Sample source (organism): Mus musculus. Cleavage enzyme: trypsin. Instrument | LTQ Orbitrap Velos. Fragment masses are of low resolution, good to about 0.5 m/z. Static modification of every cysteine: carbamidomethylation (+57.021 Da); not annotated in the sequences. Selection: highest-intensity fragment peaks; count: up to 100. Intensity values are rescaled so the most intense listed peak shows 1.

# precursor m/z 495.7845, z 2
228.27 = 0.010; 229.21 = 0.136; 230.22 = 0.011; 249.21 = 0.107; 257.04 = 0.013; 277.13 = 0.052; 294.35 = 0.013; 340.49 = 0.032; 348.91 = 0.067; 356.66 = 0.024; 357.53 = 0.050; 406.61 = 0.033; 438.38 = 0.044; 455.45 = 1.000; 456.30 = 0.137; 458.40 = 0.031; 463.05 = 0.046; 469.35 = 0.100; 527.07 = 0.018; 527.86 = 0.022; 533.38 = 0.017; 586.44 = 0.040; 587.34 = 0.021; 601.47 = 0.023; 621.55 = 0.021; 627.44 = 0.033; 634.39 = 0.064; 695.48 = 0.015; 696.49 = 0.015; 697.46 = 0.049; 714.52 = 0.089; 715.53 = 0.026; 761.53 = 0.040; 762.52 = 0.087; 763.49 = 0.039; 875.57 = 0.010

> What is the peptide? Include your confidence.
YIQQTKPL
Chance of being right: 0.99
Other contenders: none close

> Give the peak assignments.
229.21 = y2, 458.40 = y4, 586.44 = y5, 714.52 = y6, 277.13 = b2, 533.38 = b4, 634.39 = b5, 762.52 = b6, 697.46 = y6-NH3, 249.21 = a2, 715.53 = y6+i, 763.49 = b6+i

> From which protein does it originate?
Cleavage and polyadenylation specificity factor subunit 5 (Nudt21, Q9CQF3), residues 24 to 31.